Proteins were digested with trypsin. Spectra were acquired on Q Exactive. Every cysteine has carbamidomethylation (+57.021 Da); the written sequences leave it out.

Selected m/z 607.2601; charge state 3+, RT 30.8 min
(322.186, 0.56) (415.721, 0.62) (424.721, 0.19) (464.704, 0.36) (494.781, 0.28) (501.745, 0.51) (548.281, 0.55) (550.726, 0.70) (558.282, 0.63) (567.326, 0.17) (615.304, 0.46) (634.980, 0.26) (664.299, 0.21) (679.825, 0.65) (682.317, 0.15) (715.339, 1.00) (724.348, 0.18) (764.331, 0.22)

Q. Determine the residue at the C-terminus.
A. Arginine (R).

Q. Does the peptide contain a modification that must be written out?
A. Yes; phosphorylation on S11.

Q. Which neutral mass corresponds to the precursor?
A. 1818.758 Da, from (m/z − 1.00728) × 3.

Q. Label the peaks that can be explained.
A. y(2) at 322.186; y(7)-H3PO4 2+ at 415.721; y(7) 2+ at 464.704; y(9)-H3PO4 2+ at 501.745; y(4) at 548.281; y(9) 2+ at 550.726; y(10)-H3PO4 2+ at 558.282; y(11)-H3PO4 2+ at 615.304; y(11) 2+ at 664.299; y(12)-H3PO4 2+ at 679.825; y(13)-H3PO4 2+ at 715.339; y(13) 2+ at 764.331

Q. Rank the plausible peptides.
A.
  EYAENIGDGRS(ph)PEFR 0.99

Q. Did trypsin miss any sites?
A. 1, on the C-terminal side of R10.

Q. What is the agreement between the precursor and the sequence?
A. Since the calculated m/z is 607.2597, the error works out to +0.6 ppm.